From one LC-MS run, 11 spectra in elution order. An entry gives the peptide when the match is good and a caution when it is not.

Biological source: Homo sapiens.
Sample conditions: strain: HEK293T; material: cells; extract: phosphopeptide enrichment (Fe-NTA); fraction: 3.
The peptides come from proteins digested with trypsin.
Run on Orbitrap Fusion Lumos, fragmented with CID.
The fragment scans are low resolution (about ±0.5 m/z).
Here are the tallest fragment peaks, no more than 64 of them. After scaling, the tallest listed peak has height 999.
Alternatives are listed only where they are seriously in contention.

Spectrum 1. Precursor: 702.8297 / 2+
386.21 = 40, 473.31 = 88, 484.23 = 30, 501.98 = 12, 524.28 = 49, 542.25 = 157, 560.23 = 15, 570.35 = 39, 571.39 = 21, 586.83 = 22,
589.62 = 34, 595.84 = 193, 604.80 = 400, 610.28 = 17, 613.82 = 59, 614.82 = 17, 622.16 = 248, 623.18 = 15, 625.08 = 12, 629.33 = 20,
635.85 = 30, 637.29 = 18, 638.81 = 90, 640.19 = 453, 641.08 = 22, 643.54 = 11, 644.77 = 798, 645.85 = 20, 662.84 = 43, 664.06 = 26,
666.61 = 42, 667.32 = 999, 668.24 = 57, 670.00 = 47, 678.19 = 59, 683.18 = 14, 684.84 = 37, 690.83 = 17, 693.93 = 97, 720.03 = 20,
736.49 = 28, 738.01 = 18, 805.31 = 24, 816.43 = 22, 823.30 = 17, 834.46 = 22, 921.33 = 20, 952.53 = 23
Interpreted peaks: 570.35 = y3, 667.32 = y4, 921.33 = y6, 484.23 = b2, 736.49 = y5-H3PO4, 816.43 = y5-H2O, 386.21 = b2-H3PO4, 640.19 = b4-H3PO4, 473.31 = y2 or b3-H3PO4, 693.93 = prec-H2O²⁺, 641.08 = b4-H3PO4 isotope, 668.24 = y4 isotope
Suggested sequence: [+229.1629]-S[+79.9663]SSS[+79.9663]PPPK[+229.1629] - 60% / [+229.1629]-SS[+79.9663]SS[+79.9663]PPPK[+229.1629] - 35%
The doubt is over which residue is modified.
Observed mass: 1403.645 Da

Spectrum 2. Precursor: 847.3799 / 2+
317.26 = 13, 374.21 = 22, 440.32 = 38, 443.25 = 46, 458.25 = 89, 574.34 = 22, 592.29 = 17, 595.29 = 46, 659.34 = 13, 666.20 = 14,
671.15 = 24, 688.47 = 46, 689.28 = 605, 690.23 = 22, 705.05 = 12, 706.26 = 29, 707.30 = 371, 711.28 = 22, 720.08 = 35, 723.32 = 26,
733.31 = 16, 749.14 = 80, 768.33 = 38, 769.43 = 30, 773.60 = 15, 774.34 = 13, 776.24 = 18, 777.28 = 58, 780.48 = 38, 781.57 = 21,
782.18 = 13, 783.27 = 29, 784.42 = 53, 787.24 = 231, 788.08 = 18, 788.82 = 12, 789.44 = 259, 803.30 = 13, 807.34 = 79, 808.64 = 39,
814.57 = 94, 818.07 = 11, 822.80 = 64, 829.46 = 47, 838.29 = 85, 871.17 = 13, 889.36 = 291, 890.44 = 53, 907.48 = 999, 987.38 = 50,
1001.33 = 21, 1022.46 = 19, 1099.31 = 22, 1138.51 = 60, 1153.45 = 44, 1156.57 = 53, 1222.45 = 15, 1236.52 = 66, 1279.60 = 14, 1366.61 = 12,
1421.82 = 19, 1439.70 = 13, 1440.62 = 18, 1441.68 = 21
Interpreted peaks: 458.25 = y4, 595.29 = y5, 723.32 = y7, 907.48 = y9, 1153.45 = y11, 374.21 = b2, 787.24 = b5, 1099.31 = b9, 1236.52 = b10, 440.32 = y4-H2O, 706.26 = y7-NH3, 889.36 = y9-H2O, 1222.45 = y12-H3PO4, 1279.60 = y13-H3PO4, 443.25 = b3-H3PO4, 574.34 = b4-H3PO4, 689.28 = b5-H3PO4, 1001.33 = b9-H3PO4, 1138.51 = b10-H3PO4, 838.29 = prec-H2O²⁺, 690.23 = b5-H3PO4 isotope, 788.08 = b5 isotope
Suggested sequence: [+229.1629]-SGS[+79.9663]MDPSGAHPSVR - 80% / [+229.1629]-S[+79.9663]GSMDPSGAHPSVR - 15%
The doubt is over which residue is modified.
Observed mass: 1692.745 Da

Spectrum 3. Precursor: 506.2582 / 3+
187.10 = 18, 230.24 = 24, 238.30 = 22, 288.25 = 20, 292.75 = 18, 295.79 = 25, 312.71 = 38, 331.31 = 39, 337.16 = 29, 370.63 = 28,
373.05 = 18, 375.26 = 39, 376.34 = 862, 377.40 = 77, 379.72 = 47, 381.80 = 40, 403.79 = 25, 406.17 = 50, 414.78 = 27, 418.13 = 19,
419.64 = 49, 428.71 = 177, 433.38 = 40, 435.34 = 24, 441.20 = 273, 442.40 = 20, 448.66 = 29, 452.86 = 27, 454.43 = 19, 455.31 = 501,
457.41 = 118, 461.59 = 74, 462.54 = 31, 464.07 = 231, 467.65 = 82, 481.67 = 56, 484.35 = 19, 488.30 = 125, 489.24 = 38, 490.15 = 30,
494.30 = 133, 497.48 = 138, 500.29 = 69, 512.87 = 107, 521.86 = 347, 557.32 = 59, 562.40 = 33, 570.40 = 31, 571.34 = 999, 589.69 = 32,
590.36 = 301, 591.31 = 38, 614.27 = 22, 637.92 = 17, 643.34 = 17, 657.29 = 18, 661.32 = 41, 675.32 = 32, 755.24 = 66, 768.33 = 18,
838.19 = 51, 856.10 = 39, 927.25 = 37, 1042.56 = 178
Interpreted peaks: 376.34 = y1, 590.36 = y3, 661.32 = y4, 381.80 = y5²⁺, 755.24 = b4, 428.71 = b5²⁺, 464.07 = b6²⁺, 1042.56 = b7, 521.86 = b7²⁺, 571.34 = b8²⁺, 457.41 = y2-H2O, 657.29 = b4-H3PO4, 379.72 = b5-H3PO4²⁺, 455.31 = b6-H2O²⁺, 512.87 = b7-H2O²⁺, 377.40 = y1 isotope, 591.31 = y3 isotope
Suggested sequence: [+229.1629]-TS[+79.9663]QETADVK[+229.1629] - 85% / [+229.1629]-T[+79.9663]SQETADVK[+229.1629] - 10%
The doubt is over which residue is modified.
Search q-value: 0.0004
Observed mass: 1515.753 Da
Residues whose order the peaks leave open: T1-E4

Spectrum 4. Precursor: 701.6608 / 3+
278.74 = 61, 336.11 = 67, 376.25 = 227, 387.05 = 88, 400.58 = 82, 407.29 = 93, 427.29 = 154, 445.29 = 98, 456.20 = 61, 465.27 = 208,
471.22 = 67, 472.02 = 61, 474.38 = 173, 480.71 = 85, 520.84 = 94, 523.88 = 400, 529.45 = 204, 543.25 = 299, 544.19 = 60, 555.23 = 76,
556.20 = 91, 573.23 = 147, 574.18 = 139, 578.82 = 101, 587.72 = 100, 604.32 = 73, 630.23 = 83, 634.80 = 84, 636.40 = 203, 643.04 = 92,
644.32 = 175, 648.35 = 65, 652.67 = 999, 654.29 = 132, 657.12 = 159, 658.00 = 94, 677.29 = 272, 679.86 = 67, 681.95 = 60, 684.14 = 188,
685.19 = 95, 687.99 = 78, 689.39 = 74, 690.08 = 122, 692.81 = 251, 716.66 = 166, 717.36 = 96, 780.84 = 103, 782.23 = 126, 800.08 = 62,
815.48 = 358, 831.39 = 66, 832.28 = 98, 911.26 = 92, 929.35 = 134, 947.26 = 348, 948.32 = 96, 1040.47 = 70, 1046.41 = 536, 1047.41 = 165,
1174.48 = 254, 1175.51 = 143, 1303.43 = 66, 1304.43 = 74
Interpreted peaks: 376.25 = y1, 543.25 = y2, 336.11 = y3²⁺, 400.58 = y4²⁺, 929.35 = y5, 529.45 = y6²⁺, 636.40 = y8²⁺, 832.28 = b5, 947.26 = b6, 474.38 = b6²⁺, 1046.41 = b7, 523.88 = b7²⁺, 1174.48 = b8, 587.72 = b8²⁺, 1303.43 = b9, 652.67 = b9²⁺, 780.84 = b11²⁺, 445.29 = y2-H3PO4, 573.23 = y3-H3PO4, 831.39 = y5-H3PO4, 1040.47 = y6-NH3, 556.20 = b3-H2O, 465.27 = y5²⁺ or b6-H2O²⁺, 578.82 = y7²⁺ or b8-H2O²⁺, 544.19 = y2 isotope, 948.32 = b6 isotope, 1047.41 = b7 isotope, 1175.51 = b8 isotope
Suggested sequence: [+229.1629]-MNVEEDVQEEQS[+79.9663]K[+229.1629] - 99%
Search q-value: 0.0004
Observed mass: 2101.961 Da
Residues whose order the peaks leave open: M1-E5

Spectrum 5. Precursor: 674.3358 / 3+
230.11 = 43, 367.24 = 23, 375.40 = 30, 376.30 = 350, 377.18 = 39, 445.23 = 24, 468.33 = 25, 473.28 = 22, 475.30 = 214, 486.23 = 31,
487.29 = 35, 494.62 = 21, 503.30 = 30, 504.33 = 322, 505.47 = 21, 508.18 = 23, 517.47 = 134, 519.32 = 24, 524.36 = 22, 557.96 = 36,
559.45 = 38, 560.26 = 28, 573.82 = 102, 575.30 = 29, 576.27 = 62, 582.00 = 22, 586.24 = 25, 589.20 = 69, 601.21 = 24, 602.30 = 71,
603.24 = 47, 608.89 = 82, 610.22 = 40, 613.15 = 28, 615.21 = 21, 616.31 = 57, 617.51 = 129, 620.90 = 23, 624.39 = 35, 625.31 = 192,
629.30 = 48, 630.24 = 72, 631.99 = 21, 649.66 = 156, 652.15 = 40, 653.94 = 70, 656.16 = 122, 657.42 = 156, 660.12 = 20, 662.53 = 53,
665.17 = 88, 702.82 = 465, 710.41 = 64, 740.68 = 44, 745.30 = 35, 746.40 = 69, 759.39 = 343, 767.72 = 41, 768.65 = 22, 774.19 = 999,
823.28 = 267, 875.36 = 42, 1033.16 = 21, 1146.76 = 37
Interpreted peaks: 376.30 = y1, 504.33 = y2, 617.51 = y3, 746.40 = y4, 875.36 = y5, 559.45 = y7²⁺, 367.24 = b1, 517.47 = b7²⁺, 573.82 = b8²⁺, 702.82 = b10²⁺, 759.39 = b11²⁺, 823.28 = b12²⁺, 487.29 = y2-NH3, 468.33 = b7-H3PO4²⁺, 589.20 = b9-H3PO4²⁺, 653.94 = b10-H3PO4²⁺, 710.41 = b11-H3PO4²⁺, 774.19 = b12-H3PO4²⁺, 377.18 = y1 isotope, 505.47 = y2 isotope
Suggested sequence: [+229.1629]-HPAS[+79.9663]DSEIEELQK[+229.1629] - 60% / [+229.1629]-HPASDS[+79.9663]EIEELQK[+229.1629] - 40%
The doubt is over which residue is modified.
Observed mass: 2019.986 Da

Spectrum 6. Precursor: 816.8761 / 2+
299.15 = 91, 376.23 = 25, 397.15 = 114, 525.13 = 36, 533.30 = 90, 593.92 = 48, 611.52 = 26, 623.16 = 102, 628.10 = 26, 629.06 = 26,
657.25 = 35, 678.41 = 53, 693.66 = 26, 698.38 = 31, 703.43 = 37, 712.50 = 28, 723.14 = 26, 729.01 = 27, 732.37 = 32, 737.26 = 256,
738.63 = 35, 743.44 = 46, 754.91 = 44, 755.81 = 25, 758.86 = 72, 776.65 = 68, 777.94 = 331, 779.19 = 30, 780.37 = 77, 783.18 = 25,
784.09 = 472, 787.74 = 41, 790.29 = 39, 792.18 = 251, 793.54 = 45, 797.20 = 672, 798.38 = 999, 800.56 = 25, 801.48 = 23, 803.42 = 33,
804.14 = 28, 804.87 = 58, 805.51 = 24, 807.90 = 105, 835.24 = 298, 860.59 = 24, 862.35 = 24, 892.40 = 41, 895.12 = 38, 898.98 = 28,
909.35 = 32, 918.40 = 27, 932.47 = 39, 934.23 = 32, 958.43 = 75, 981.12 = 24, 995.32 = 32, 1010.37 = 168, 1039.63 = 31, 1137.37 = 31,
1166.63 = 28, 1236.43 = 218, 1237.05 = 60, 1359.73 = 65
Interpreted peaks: 798.38 = y6, 1010.37 = y8, 1236.43 = y10, 397.15 = b1, 623.16 = b3, 835.24 = b5, 932.47 = b6, 780.37 = y6-H2O, 525.13 = b3-H3PO4, 737.26 = b5-H3PO4, 807.90 = prec-H2O²⁺
Suggested sequence: [+229.1629]-S[+79.9663]PEPDPYLSYR - 90%
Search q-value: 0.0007
Observed mass: 1631.738 Da
Residues whose order the peaks leave open: P2-E3, P4-D5, Y7-R11

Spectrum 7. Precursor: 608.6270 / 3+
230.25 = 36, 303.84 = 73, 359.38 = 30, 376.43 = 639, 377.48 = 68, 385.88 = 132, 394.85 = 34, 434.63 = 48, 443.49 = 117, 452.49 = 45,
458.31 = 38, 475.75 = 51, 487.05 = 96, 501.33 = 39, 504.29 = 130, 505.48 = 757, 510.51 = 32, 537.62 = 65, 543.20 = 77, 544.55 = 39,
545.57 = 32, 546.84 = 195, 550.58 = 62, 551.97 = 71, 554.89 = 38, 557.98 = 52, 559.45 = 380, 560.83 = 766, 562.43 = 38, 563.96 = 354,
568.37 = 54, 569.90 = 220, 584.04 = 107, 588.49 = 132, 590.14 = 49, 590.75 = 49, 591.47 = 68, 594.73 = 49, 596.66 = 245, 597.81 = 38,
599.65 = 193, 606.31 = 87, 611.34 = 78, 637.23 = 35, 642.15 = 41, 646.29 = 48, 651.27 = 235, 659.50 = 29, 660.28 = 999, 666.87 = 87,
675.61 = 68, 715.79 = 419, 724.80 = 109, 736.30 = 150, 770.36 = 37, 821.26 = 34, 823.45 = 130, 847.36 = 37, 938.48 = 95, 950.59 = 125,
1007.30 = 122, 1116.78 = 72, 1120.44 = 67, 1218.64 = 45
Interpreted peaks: 376.43 = y1, 505.48 = y2, 606.31 = y3, 303.84 = y3²⁺, 501.33 = y6²⁺, 458.31 = b2, 736.30 = b4, 823.45 = b5, 938.48 = b6, 1218.64 = b8, 660.28 = b9²⁺, 588.49 = y3-H2O, 394.85 = y5-H3PO4²⁺, 452.49 = y6-H3PO4²⁺, 504.29 = b7-H3PO4²⁺, 1120.44 = b8-H3PO4, 560.83 = b8-H3PO4²⁺, 611.34 = b9-H3PO4²⁺, 651.27 = b9-H2O²⁺, 715.79 = b10-H2O²⁺, 377.48 = y1 isotope
Suggested sequence: [+229.1629]-EVDYSDS[+79.9663]LTEK[+229.1629] - 99%
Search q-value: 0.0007
Observed mass: 1822.859 Da
Residues whose order the peaks leave open: E1-V2, D3-Y4, S7-L8

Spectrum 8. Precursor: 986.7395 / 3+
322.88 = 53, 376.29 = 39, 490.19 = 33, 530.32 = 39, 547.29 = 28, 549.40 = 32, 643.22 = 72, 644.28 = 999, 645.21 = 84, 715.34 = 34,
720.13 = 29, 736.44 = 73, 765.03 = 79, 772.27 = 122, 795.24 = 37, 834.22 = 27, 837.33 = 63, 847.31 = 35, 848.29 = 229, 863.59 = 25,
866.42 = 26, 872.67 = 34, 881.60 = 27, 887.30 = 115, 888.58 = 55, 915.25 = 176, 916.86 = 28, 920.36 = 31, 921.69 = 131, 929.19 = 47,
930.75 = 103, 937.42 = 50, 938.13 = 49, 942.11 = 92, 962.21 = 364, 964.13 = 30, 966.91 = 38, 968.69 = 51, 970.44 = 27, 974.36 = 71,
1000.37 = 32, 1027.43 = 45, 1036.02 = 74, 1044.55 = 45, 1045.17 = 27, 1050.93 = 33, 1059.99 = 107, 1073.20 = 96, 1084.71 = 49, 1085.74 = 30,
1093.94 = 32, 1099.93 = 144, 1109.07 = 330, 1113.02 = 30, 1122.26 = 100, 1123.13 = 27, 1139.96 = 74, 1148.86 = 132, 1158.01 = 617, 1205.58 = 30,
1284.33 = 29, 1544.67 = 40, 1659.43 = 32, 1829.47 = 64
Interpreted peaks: 376.29 = y1, 490.19 = y3, 547.29 = y4, 644.28 = y5, 715.34 = y6, 887.30 = y8, 1000.37 = y9, 942.11 = y17²⁺, 795.24 = b6, 1659.43 = b14, 1829.47 = b16, 915.25 = b16²⁺, 1093.94 = b19²⁺, 1122.26 = b20²⁺, 1158.01 = b21²⁺, 720.13 = b5-H2O, 834.22 = b7-H2O, 866.42 = b16-H3PO4²⁺, 930.75 = b17-H3PO4²⁺, 1027.43 = b18-H2O²⁺, 1084.71 = b19-H2O²⁺, 1109.07 = b21-H3PO4²⁺, 772.27 = y7 or y14²⁺, 1073.20 = b20-H3PO4²⁺ or y20-H2O²⁺, 1148.86 = b21-H2O²⁺ or y23-H3PO4²⁺, 645.21 = y5 isotope
Suggested sequence: [+229.1629]-C[+57.0215]SSSSGGGS[+79.9663]S[+79.9663]GDEDGLELDGAPGGGK[+229.1629] - 30% / [+229.1629]-C[+57.0215]SSSS[+79.9663]GGGSS[+79.9663]GDEDGLELDGAPGGGK[+229.1629] - 20% / [+229.1629]-C[+57.0215]SSS[+79.9663]SGGGSS[+79.9663]GDEDGLELDGAPGGGK[+229.1629] - 15% / [+229.1629]-C[+57.0215]SSSS[+79.9663]GGGS[+79.9663]SGDEDGLELDGAPGGGK[+229.1629] - 15% / something unlisted - 20%
The doubt is over which residue is modified.
Observed mass: 2957.197 Da

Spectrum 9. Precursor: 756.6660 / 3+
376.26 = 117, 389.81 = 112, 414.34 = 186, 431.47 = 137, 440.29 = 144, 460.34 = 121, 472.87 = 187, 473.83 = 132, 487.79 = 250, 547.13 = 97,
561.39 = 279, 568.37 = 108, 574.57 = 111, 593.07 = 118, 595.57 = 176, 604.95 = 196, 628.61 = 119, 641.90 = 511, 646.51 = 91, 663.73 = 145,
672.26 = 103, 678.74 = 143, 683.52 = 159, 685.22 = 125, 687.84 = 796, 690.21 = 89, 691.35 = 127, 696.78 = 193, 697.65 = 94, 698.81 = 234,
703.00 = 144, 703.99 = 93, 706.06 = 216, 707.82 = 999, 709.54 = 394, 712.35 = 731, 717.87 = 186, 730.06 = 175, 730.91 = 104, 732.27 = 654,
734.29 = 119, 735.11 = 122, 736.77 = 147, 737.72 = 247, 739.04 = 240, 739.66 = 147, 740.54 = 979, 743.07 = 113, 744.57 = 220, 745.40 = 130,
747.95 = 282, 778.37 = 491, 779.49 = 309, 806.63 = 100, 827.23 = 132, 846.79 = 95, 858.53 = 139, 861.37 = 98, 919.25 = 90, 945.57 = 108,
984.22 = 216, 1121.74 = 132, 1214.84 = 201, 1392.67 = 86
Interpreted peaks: 440.29 = y3, 568.37 = y4, 778.37 = y6, 389.81 = y6²⁺, 574.57 = y9²⁺, 641.90 = y15³⁺, 460.34 = b2, 712.35 = b4, 827.23 = b5, 414.34 = b5²⁺, 487.79 = b6²⁺, 561.39 = b7²⁺, 604.95 = b8²⁺, 861.37 = y7-H3PO4, 730.06 = y12-H3PO4²⁺, 646.51 = b9-H2O²⁺, 1392.67 = b10-H3PO4, 696.78 = b10-H3PO4²⁺, 779.49 = y6 isotope
Suggested sequence: [+229.1629]-DDHDDFFSTT[+79.9663]PLQHQR - 85% / [+229.1629]-DDHDDFFST[+79.9663]TPLQHQR - 5% / [+229.1629]-DDHDDFFS[+79.9663]TTPLQHQR - 5%
The doubt is over which residue is modified.
Observed mass: 2266.976 Da
Residues whose order the peaks leave open: H3-D4, T9-T10, P11-L12, H14-R16

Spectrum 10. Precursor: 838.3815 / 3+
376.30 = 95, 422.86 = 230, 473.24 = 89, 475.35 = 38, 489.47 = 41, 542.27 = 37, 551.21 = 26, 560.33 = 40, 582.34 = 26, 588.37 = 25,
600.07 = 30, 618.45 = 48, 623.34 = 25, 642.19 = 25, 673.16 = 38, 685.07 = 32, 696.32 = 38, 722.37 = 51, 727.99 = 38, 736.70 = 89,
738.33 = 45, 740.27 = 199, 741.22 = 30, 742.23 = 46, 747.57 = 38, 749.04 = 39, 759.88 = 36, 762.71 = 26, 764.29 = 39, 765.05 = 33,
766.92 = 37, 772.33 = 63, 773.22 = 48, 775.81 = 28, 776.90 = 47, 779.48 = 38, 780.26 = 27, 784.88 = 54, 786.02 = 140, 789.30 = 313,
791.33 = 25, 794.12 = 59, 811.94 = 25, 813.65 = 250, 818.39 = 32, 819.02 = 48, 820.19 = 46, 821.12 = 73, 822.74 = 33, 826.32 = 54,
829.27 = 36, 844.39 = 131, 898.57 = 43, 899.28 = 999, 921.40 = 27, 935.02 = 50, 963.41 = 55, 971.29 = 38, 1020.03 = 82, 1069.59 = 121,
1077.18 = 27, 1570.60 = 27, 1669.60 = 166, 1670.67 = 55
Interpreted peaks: 376.30 = y1, 489.47 = y2, 747.57 = y4, 844.39 = y5, 422.86 = y5²⁺, 551.21 = b3, 1570.60 = b11, 786.02 = b11²⁺, 1669.60 = b12, 1069.59 = b16²⁺, 791.33 = b5-NH3, 736.70 = b11-H3PO4²⁺, 899.28 = b14-H3PO4²⁺, 1670.67 = b12 isotope
Suggested sequence: [+229.1629]-SAYQEYDS[+79.9663]DSDVPEELK[+229.1629] - 70% / [+229.1629]-SAYQEYDSDS[+79.9663]DVPEELK[+229.1629] - 25%
The doubt is over which residue is modified.
Observed mass: 2512.123 Da

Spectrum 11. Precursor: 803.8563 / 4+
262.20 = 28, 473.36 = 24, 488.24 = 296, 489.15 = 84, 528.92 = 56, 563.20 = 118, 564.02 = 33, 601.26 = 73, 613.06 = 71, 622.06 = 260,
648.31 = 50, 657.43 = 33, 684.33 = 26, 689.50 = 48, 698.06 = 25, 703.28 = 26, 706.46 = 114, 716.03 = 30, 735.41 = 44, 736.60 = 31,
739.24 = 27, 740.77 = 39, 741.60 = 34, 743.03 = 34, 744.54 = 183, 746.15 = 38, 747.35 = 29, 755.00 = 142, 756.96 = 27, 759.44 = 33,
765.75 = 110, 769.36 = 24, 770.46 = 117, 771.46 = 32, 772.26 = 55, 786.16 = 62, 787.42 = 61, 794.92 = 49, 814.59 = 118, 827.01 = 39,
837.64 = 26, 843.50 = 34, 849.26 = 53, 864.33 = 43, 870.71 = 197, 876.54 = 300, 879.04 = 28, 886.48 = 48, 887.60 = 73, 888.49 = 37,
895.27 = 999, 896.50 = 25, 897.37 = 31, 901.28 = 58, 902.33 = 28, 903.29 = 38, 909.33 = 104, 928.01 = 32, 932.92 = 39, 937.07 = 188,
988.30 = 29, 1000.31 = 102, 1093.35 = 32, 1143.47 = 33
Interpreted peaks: 262.20 = y2, 488.24 = y4, 601.26 = y5, 772.26 = y7, 988.30 = y9, 744.54 = y14²⁺, 937.07 = y17²⁺, 684.33 = b4, 886.48 = b6, 706.46 = b11²⁺, 622.06 = b10-H3PO4²⁺, 814.59 = b13-H3PO4²⁺, 489.15 = y4 isotope
Suggested sequence: [+229.1629]-LLDLSDS[+79.9663]TSVAS[+79.9663]FPSADETDGNLPESR - 55% / [+229.1629]-LLDLSDST[+79.9663]SVAS[+79.9663]FPSADETDGNLPESR - 20% / [+229.1629]-LLDLSDSTS[+79.9663]VAS[+79.9663]FPSADETDGNLPESR - 10% / something unlisted - 15%
The doubt is over which residue is modified.
Observed mass: 3211.396 Da